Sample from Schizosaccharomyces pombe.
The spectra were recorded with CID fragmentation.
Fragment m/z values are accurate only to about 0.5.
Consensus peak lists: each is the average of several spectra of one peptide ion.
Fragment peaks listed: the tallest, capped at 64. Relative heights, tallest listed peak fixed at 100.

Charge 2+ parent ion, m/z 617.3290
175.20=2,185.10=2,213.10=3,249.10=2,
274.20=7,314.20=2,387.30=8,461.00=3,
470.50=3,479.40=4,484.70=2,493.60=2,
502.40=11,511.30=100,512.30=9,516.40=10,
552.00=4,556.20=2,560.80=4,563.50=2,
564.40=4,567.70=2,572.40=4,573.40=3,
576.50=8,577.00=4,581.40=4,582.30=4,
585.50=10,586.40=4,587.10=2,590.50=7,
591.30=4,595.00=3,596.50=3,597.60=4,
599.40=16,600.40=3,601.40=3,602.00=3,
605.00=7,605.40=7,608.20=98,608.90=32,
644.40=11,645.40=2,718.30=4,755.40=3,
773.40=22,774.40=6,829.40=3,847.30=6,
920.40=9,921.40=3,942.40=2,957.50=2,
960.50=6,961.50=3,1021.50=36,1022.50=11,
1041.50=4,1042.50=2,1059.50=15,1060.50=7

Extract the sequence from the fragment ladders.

Neutral precursor mass: 1232.643 Da, from m/z 617.3290 at charge 2+.

For the y series, read from the C-terminus and start from water plus a proton (19.018):
y1 175.20: +156.18 = R
y2 274.20: +99.00 = V
y3 387.30: +113.10 = L/I
y4 516.40: +129.10 = E
y5 644.40: +128.00 = K/Q
y6 773.40: +129.00 = E
y7 920.40: +147.00 = a mass that would fit F, or M(+15.99)
y8 1021.50: +101.10 = T
From the final y ion to the whole peptide (MH+): 212.15 = maybe D + P, or L/I + V; order not shown

b ladder (N-terminus first), start = proton (1.007):
b2 213.10: +212.09 = maybe D + P, or L/I + V; order not shown
b3 314.20: +101.10 = T
b ion 718.30: +404.10 = an unread stretch
b ion 847.30: +129.00 = E
b ion 960.50: +113.20 = L/I
b ion 1059.50: +99.00 = V
Step from the last b ion to MH+ less water: 156.14 = R

Sequence with mass gaps: {212.09}T{147.00}E(K/Q)ELVR. Leu and Ile weigh the same, so both are written L.

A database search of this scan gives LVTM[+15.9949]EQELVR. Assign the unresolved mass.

212.09 = LV (calculated 212.152)
147.00 = M[+15.9949] (calculated 147.035)
Calculated mass 1232.643 Da; observed 1232.643 Da.

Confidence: 99%
Explained peaks: {"175.20": "y1", "185.10": "a2", "213.10": "b2", "274.20": "y2", "314.20": "b3", "387.30": "y3", "502.40": "y8-H2O 2+", "511.30": "y8 2+", "516.40": "y4", "560.80": "y9 2+", "608.20": "precursor-H2O 2+", "644.40": "y5", "645.40": "y5 iso1", "718.30": "b6", "755.40": "y6-H2O", "773.40": "y6", "774.40": "y6 iso1", "829.40": "b7-H2O", "847.30": "b7", "920.40": "y7", "921.40": "y7 iso1", "942.40": "b8-H2O", "960.50": "b8", "961.50": "b8 iso1", "1021.50": "y8", "1022.50": "y8 iso1", "1041.50": "b9-H2O", "1059.50": "b9", "1060.50": "b9 iso1"}